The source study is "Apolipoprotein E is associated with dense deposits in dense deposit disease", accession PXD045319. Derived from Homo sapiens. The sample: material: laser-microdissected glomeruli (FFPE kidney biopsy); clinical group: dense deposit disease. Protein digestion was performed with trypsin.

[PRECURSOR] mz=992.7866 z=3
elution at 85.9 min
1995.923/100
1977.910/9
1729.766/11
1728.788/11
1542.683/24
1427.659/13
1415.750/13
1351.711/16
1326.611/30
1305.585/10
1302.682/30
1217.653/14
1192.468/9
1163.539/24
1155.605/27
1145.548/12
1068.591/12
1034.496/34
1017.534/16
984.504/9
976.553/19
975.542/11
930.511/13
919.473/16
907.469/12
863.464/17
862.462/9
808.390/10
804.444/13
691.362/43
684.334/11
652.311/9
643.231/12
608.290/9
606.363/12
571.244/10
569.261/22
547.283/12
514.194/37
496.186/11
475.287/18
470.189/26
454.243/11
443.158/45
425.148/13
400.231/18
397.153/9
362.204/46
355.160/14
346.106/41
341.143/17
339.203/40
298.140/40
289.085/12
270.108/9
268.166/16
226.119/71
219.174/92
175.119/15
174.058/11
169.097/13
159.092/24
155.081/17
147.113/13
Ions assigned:
147.113  y_1
362.204  y_3
475.287  y_4
691.362  y_6
804.444  y_7
919.473  y_8
1034.496  y_9
1163.539  y_10
1326.611  y_11
1427.659  y_12
1542.683  y_13
1995.923  y_17
174.058  b_1
289.085  b_2
346.106  b_3
443.158  b_4
514.194  b_5
643.231  b_6
1977.910  y_17-H2O
425.148  b_4-H2O
496.186  b_5-H2O
155.081  int(GP)
169.097  int(PA)
226.119  int(PQ)
268.166  int(IPG)
270.108  int(DGP)
298.140  int(PAE)
339.203  int(PQI)
341.143  int(DGPA)
355.160  int(EPQ)
454.243  int(PGLW)
606.363  int(PQIPGL)
159.092  imm W
Proposed sequence: [Acetyl]-MDGPAEPQIPGLWDTYEDDISEISQK - very strong
Modified residues: acetylation on the N-terminus
Elemental formula: C130H194N30O48S
Precursor mass error: -0.1 ppm
Explained intensity: 62%
Taxon: Homo sapiens
Stretches of unproven order: P7-I9, P10-W13, S21-E22, S24-Q25